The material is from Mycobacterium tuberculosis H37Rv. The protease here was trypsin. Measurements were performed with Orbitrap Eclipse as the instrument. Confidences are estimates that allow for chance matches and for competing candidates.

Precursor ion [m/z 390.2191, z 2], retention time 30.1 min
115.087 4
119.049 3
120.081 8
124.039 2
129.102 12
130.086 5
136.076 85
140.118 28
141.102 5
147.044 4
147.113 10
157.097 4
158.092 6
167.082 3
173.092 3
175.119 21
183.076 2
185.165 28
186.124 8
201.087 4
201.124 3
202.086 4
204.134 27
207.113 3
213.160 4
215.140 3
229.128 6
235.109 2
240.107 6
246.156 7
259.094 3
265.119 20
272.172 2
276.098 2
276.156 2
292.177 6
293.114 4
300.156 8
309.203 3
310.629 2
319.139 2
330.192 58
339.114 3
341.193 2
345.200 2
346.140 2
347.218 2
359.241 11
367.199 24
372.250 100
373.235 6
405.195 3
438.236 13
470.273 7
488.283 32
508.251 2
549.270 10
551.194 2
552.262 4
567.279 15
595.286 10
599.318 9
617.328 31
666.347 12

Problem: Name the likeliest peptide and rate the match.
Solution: IVEAYGK
ID confidence: very strong, 99%

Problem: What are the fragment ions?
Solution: 129.102 y(1)-H2O, 130.086 y(1)-NH3, 136.076 Imm-Y, 147.113 y(1), 185.165 a(2), 186.124 y(2)-H2O, 204.134 y(2), 213.160 b(2), 300.156 internal VEA, 367.199 y(3), 438.236 y(4), 549.270 y(5)-H2O, 567.279 y(5), 666.347 y(6)